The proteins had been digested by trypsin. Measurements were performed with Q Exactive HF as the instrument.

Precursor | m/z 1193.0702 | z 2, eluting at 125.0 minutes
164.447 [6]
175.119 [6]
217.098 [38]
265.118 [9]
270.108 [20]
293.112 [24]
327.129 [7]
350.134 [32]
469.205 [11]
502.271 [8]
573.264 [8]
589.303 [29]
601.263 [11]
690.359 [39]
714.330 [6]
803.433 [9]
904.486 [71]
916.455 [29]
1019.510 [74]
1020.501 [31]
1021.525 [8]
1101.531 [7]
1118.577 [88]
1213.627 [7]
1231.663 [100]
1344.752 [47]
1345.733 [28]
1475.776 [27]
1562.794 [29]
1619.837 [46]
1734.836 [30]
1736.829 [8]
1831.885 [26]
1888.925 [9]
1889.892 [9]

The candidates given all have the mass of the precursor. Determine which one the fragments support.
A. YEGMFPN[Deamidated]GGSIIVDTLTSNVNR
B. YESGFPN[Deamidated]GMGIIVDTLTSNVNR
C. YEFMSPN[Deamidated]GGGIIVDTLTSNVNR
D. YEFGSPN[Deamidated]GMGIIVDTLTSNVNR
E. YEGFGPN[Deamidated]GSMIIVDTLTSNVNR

E

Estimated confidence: 98%
Annotation:
- 175.12: y1
- 265.12: a2
- 270.11: int(GPN[Deamidated])
- 293.11: b2
- 327.13: int(GPN[Deamidated]G)
- 350.13: b3
- 502.27: y4
- 589.30: y5
- 601.26: int(PN[Deamidated]GSMI)
- 690.36: y6
- 803.43: y7
- 904.49: y8
- 916.46: y17 2+
- 1019.51: y9
- 1118.58: y10
- 1231.66: y11
- 1344.75: y12
- 1475.78: y13
- 1562.79: y14
- 1619.84: y15
- 1734.84: y16
- 1888.93: y18